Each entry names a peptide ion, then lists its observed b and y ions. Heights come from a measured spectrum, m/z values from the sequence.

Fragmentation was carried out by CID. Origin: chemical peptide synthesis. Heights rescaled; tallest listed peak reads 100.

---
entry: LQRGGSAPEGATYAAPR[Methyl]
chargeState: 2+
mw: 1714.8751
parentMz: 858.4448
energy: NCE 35
mz: [286.187, 357.224, 384.212, 398.251, 410.719, 428.262, 455.272, 477.244, 512.294, 512.762, 523.767, 563.286, 591.325, 599.326, 602.801, 631.312, 644.818, 670.363, 680.336, 692.373, 715.855, 737.873, 763.410, 764.381, 767.416, 801.903, 820.431, 896.458, 949.474, 953.480, 1024.517, 1046.526, 1117.564, 1125.565, 1204.596, 1261.617, 1288.628, 1318.639, 1359.665, 1430.702, 1527.755]
intensity: [7, 3, 6, 11, 4, 8, 5, 4, 6, 2, 4, 5, 8, 4, 3, 3, 5, 22, 6, 11, 3, 26, 4, 2, 9, 24, 97, 79, 3, 8, 9, 100, 27, 8, 12, 10, 8, 52, 26, 79, 20]
assignment: ["y2", "y3", "b8 2+", "b3", "y8 2+", "y4", "b4", "b10 2+", "b5", "b11 2+", "y10 2+", "b12 2+", "y5", "b6", "y12 2+", "y13 2+", "b13 2+", "b7", "b14 2+", "y6", "b15 2+", "y15 2+", "y7", "b16 2+", "b8", "y16 2+", "y8", "b9", "y9", "b10", "b11", "y10", "y11", "b12", "y12", "y13", "b13", "y14", "b14", "b15", "b16"]

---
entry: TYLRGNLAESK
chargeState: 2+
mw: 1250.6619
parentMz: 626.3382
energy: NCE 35
mz: [234.145, 265.118, 363.187, 409.730, 434.225, 437.741, 494.283, 509.769, 534.303, 547.309, 575.814, 591.325, 661.352, 705.368, 718.373, 818.452, 874.474, 889.489, 987.558, 1018.532, 1105.564]
intensity: [32, 4, 4, 1, 10, 1, 6, 2, 10, 4, 2, 2, 1, 6, 9, 15, 3, 30, 5, 100, 20]
assignment: ["y2", "b2", "y3", "b7 2+", "y4", "y8 2+", "y9 2+", "b9 2+", "b4", "y5", "y10 2+", "b5", "y6", "b6", "y7", "b7", "y8", "b8", "y9", "b9", "b10"]

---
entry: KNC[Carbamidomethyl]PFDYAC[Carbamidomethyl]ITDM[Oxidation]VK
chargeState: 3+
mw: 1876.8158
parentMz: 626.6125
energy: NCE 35
mz: [246.181, 361.691, 381.666, 393.217, 403.176, 441.707, 463.197, 477.225, 498.716, 500.229, 508.244, 558.757, 578.731, 609.291, 616.270, 635.273, 647.297, 685.797, 689.805, 722.375, 738.331, 743.310, 762.324, 816.828, 818.346, 866.362, 875.368, 882.406, 925.387, 953.443, 996.424, 1156.455]
intensity: [4, 8, 1, 3, 8, 35, 10, 11, 41, 7, 25, 5, 55, 93, 5, 14, 3, 28, 2, 44, 16, 8, 10, 15, 2, 100, 2, 41, 10, 7, 15, 6]
assignment: ["y2", "y6 2+", "b6 2+", "y3", "b3", "y7 2+", "b7 2+", "y8 2+", "b8 2+", "b4", "y4", "y9 2+", "b9 2+", "y5", "y10 2+", "b10 2+", "b5", "b11 2+", "y11 2+", "y6", "y12 2+", "b12 2+", "b6", "b13 2+", "y13 2+", "b14 2+", "y14 2+", "y7", "b7", "y8", "b8", "b9"]

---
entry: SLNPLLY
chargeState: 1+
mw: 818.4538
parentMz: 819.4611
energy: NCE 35
mz: [295.165, 505.302, 525.303, 619.345, 638.387]
intensity: [2, 34, 10, 9, 100]
assignment: ["y2", "y4", "b5", "y5", "b6"]

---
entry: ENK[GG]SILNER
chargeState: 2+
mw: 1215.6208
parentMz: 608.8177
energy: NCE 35
mz: [175.119, 244.093, 287.135, 304.162, 400.219, 418.204, 486.231, 487.275, 521.762, 531.289, 544.296, 573.263, 644.373, 686.347, 731.405, 799.431, 913.474, 973.543, 1042.516, 1087.585]
intensity: [4, 2, 3, 23, 2, 77, 23, 47, 2, 100, 17, 5, 35, 6, 80, 9, 4, 8, 5, 3]
assignment: ["y1", "b2", "b4 2+", "y2", "b6 2+", "y3", "b3", "y7 2+", "b8 2+", "y4", "y8 2+", "b4", "y5", "b5", "y6", "b6", "b7", "y7", "b8", "y8"]

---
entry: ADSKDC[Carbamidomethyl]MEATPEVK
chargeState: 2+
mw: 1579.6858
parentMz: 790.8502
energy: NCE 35
mz: [246.181, 472.277, 517.225, 555.216, 573.324, 644.361, 654.302, 677.256, 697.818, 717.797, 755.332, 773.404, 808.296, 904.444, 937.339, 1008.376, 1064.475, 1109.424, 1179.502, 1335.519, 1434.588]
intensity: [5, 26, 5, 2, 9, 11, 6, 2, 100, 2, 4, 16, 3, 6, 6, 6, 13, 18, 22, 8, 4]
assignment: ["y2", "y4", "b5", "b10 2+", "y5", "y6", "y11 2+", "b6", "y12 2+", "b13 2+", "y13 2+", "y7", "b7", "y8", "b8", "b9", "y9", "b10", "y10", "b12", "b13"]

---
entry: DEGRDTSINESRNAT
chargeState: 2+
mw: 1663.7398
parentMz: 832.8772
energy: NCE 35
mz: [458.199, 548.279, 559.241, 573.226, 674.274, 677.321, 680.808, 710.842, 737.829, 773.348, 775.364, 791.364, 874.390, 904.448, 988.433, 991.480, 1092.528, 1117.476, 1207.555]
intensity: [5, 16, 1, 10, 1, 2, 6, 49, 4, 7, 100, 4, 4, 2, 3, 4, 18, 14, 4]
assignment: ["b4", "y5", "b10 2+", "b5", "b6", "y6", "b12 2+", "y13 2+", "b13 2+", "b14 2+", "y14 2+", "y7", "b8", "y8", "b9", "y9", "y10", "b10", "y11"]

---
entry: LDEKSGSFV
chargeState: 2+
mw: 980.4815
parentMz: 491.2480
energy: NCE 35
mz: [229.118, 265.155, 352.187, 358.161, 359.174, 432.709, 434.706, 496.240, 573.288, 624.335, 630.309, 717.341, 753.378, 864.410, 868.405]
intensity: [45, 13, 2, 12, 2, 22, 2, 2, 4, 23, 4, 17, 100, 45, 29]
assignment: ["b2", "y2", "y3", "b3", "b7 2+", "b8 2+", "y8 2+", "y5", "b5", "y6", "b6", "b7", "y7", "b8", "y8"]

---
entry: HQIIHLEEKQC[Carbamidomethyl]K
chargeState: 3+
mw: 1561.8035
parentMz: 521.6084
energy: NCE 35
mz: [266.125, 282.152, 307.143, 315.180, 346.673, 371.722, 379.209, 411.195, 435.202, 436.243, 467.737, 492.293, 500.764, 536.266, 563.297, 564.812, 592.808, 629.352, 649.350, 692.340, 708.856, 713.380, 742.436, 821.382, 871.478, 934.466, 1000.521, 1071.525, 1128.616, 1184.609]
intensity: [20, 2, 10, 53, 5, 26, 12, 3, 8, 37, 64, 40, 22, 15, 15, 12, 20, 60, 57, 29, 19, 100, 4, 41, 6, 21, 3, 4, 1, 1]
assignment: ["b2", "y4 2+", "y2", "b5 2+", "y5 2+", "b6 2+", "b3", "y6 2+", "y3", "b7 2+", "y7 2+", "b4", "b8 2+", "y8 2+", "y4", "b9 2+", "y9 2+", "b5", "y10 2+", "y5", "b11 2+", "y11 2+", "b6", "y6", "b7", "y7", "b8", "y8", "b9", "y9"]

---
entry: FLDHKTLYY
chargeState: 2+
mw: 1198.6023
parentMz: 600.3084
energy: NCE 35
mz: [182.081, 261.160, 345.145, 376.187, 412.719, 428.240, 458.229, 470.232, 509.771, 513.246, 526.774, 559.276, 641.341, 687.371, 742.388, 824.430, 855.472, 939.457, 1018.536]
intensity: [3, 6, 17, 6, 7, 3, 2, 27, 100, 5, 10, 2, 5, 9, 5, 15, 21, 23, 13]
assignment: ["y1", "b2", "y2", "b3", "y6 2+", "b7 2+", "y3", "y7 2+", "b8 2+", "b4", "y8 2+", "y4", "b5", "y5", "b6", "y6", "b7", "y7", "b8"]

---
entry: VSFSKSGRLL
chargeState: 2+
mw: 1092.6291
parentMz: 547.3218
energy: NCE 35
mz: [187.108, 245.186, 273.174, 318.671, 334.176, 337.221, 380.737, 401.287, 421.208, 425.233, 454.272, 458.309, 481.775, 497.788, 636.335, 673.436, 760.468, 849.458, 907.536, 962.542, 994.568]
intensity: [5, 4, 2, 36, 2, 5, 15, 4, 8, 12, 100, 30, 30, 63, 7, 37, 34, 3, 14, 2, 2]
assignment: ["b2", "y2", "y5 2+", "b6 2+", "b3", "y6 2+", "y7 2+", "y3", "b4", "b8 2+", "y8 2+", "y4", "b9 2+", "y9 2+", "b6", "y6", "y7", "b8", "y8", "b9", "y9"]